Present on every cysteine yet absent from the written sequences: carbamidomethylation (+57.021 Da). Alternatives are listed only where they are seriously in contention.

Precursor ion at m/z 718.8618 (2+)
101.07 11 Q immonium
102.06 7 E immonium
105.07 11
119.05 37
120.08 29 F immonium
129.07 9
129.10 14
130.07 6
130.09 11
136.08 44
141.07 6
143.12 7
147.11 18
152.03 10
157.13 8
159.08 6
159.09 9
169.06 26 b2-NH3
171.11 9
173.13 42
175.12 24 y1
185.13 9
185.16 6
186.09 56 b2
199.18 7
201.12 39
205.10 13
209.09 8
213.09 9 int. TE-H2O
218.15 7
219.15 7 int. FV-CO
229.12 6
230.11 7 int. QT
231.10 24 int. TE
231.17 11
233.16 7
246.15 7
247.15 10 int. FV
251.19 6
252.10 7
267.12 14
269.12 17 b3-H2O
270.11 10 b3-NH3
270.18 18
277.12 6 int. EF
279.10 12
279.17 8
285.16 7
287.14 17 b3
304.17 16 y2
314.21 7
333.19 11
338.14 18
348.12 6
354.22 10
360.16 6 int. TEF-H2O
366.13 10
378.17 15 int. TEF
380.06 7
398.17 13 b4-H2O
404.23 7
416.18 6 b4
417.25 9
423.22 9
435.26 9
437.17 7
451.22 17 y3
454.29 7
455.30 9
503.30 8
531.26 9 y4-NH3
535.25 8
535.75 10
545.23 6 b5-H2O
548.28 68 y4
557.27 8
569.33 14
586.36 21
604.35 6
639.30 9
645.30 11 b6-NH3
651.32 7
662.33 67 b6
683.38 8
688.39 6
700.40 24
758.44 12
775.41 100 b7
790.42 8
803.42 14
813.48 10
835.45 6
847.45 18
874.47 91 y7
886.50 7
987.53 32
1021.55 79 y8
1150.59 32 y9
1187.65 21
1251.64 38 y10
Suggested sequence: GQTEFVLNPFER
Match confidence: 0.99
Also possible: n/a
Modifications: none
Molecular formula: C65H97N17O20
Share of listed intensity explained: 50%
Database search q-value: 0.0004
Protein match: Deoxyuridine 5'-triphosphate nucleotidohydrolase (dut, Q2T0H6)
Residues: 101-112
Order taken from the database: G1-Q2

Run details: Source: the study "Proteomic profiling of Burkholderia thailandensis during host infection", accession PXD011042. Species in the dataset: Homo sapiens and Burkholderia thailandensis. Sample conditions: extract: total lysate (input); fraction: gel band 10. The protease used was trypsin. The instrument used was Q Exactive.